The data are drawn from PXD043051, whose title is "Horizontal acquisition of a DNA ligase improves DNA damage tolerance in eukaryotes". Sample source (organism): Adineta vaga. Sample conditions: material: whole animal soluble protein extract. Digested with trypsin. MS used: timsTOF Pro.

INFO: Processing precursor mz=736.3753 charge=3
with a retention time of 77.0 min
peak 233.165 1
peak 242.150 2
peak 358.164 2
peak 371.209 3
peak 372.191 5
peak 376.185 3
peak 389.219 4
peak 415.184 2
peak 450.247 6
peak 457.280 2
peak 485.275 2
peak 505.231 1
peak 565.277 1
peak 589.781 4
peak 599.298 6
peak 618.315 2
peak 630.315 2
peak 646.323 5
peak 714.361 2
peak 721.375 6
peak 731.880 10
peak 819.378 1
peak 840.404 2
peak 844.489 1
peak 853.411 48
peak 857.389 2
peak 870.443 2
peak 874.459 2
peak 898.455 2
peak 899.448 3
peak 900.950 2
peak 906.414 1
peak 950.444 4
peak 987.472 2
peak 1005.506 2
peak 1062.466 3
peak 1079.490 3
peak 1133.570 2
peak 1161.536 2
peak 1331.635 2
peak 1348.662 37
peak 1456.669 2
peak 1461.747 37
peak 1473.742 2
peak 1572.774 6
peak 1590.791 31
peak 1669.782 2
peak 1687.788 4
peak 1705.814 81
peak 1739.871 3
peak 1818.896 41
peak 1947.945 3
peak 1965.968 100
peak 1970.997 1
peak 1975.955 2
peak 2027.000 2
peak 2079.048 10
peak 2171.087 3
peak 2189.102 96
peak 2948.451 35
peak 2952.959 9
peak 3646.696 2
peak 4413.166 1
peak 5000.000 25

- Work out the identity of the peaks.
  y3 = 450.247 | y4 = 565.277 | y5 = 721.375 | y7 = 950.444 | y8 = 1079.490 | y9++ = 589.781 | y14 = 1705.814 | y14++ = 853.411 | y15 = 1818.896 | y16 = 1965.968 | y17 = 2079.048 | b2 = 242.150 | b3 = 389.219 | y6-NH3 = 819.378 | y8-NH3 = 1062.466 | y9-NH3 = 1161.536 | y10-H2O++ = 630.315 | y15-H2O++ = 900.950 | y16-H2O = 1947.945 | b3-H2O = 371.209 | b3-NH3 = 372.191 | b4-NH3 = 485.275 | b15-H2O = 1739.871

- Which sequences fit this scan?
  QIFIEELGVVENDRDQFR
Assignment confidence: almost certain

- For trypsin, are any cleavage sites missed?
  Yes: after R14 (1 in all).

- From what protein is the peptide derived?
  Uncharacterized protein (EDS130_LOCUS38325, A0A815BSS8, Adineta ricciae), residues 40 to 57 (not unique: other genes encoding it, 1).